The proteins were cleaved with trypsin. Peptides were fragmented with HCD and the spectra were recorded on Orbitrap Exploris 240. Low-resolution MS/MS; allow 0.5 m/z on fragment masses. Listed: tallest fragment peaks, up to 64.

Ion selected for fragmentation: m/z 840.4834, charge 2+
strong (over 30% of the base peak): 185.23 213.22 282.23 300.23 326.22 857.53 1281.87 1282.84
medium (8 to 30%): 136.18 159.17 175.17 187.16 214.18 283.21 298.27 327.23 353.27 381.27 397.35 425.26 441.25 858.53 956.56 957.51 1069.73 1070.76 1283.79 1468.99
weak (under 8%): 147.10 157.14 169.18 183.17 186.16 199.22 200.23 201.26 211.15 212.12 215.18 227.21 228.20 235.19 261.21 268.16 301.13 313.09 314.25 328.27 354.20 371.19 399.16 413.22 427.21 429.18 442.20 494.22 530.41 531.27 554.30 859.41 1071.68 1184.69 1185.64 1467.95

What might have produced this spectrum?
LVSVPDIVPTEIIER - very high

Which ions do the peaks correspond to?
{"175.17": "y1", "530.41": "y4", "857.53": "y7", "956.56": "y8", "1069.73": "y9", "1184.69": "y10", "1281.87": "y11", "1467.95": "y13", "213.22": "b2", "300.23": "b3", "157.14": "y1-H2O", "282.23": "b3-H2O", "381.27": "b4-H2O", "185.23": "a2", "858.53": "y7 13C", "1070.76": "y9 13C", "1185.64": "y10 13C", "1282.84": "y11 13C", "1468.99": "y13 13C"}